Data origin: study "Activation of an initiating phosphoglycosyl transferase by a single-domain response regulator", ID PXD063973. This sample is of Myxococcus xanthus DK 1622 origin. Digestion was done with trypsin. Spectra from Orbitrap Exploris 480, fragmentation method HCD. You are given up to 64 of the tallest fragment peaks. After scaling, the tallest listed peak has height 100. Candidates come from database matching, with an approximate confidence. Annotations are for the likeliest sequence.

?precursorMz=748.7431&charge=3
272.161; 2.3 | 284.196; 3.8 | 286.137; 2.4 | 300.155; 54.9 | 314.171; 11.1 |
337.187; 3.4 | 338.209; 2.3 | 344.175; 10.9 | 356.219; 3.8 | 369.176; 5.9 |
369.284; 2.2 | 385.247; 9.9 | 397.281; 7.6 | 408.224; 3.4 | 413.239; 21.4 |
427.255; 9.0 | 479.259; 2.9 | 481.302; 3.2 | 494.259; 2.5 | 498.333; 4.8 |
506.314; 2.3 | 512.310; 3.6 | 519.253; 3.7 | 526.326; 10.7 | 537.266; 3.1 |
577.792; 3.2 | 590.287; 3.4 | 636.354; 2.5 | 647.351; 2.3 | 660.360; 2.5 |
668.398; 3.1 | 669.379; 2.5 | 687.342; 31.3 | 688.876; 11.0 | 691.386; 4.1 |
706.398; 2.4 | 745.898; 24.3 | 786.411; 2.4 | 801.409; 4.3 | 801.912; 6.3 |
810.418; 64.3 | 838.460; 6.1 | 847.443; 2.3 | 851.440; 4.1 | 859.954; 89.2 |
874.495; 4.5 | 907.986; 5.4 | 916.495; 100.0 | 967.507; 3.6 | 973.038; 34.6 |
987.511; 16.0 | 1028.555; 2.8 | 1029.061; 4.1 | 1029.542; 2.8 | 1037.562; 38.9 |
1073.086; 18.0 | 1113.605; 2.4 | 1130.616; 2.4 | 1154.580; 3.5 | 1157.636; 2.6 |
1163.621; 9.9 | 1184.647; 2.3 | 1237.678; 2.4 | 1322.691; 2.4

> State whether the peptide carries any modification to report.
No modification to report.

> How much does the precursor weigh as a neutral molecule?
Neutral mass: 2243.207 Da; formula: (m/z − 1.00728) × 3.

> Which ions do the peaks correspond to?
506.314 y4, 691.386 y6, 838.460 y7, 967.507 y8, 1163.621 y10, 660.360 y11^2+, 688.876 y12^2+, 745.898 y13^2+, 810.418 y14^2+, 859.954 y15^2+, 916.495 y16^2+, 973.038 y17^2+, 1037.562 y18^2+, 1073.086 y19^2+, 300.155 b3, 413.239 b4, 526.326 b5, 801.409 y14-H2O^2+, 801.912 y14-NH3^2+, 907.986 y16-NH3^2+, 1028.555 y18-H2O^2+, 272.161 a3, 385.247 a4, 498.333 a5, 314.171 int AEI, 338.209 int EIL-H2O, 356.219 int EIL, 427.255 int AEIL, 1029.061 y18-H2O^2+ 13C

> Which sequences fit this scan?
VAEILVENGRPVEFGQALFR (prob. 99%)

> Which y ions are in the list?
y4, y6, y7, y8, y10, y11, y12, y13, y14, y15, y16, y17, y18 and y19.